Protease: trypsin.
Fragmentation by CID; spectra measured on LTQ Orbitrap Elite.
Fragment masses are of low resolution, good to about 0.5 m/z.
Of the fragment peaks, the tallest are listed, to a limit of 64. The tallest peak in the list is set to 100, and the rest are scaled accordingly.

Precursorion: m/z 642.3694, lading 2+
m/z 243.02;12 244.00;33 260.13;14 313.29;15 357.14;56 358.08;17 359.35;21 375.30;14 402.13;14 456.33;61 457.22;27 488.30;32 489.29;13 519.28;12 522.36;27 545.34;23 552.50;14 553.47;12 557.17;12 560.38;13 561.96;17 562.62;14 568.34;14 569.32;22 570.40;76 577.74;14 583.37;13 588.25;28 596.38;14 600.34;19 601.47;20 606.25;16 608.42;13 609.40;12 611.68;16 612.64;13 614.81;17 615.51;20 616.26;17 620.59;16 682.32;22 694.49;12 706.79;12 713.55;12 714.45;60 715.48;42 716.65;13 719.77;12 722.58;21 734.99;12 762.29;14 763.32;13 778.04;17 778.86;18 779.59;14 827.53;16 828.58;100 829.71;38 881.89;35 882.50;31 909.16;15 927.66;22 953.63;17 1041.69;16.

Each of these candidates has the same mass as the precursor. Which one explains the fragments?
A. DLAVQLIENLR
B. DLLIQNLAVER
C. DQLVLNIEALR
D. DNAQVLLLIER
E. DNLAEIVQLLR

C, DQLVLNIEALR. Matches among the b and y ions: 2 for A, 3 for B, 11 for C, 0 for D and 0 for E.

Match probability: 99%
Interpreted peaks:
- b(2), 244.00
- b(3), 357.14
- b(3) iso1, 358.08
- y(3), 359.35
- b(4), 456.33
- y(4), 488.30
- y(4) iso1, 489.29
- b(5), 569.32
- y(5), 601.47
- y(6), 715.48
- y(6) iso1, 716.65
- y(7), 828.58
- y(7) iso1, 829.71
- y(8), 927.66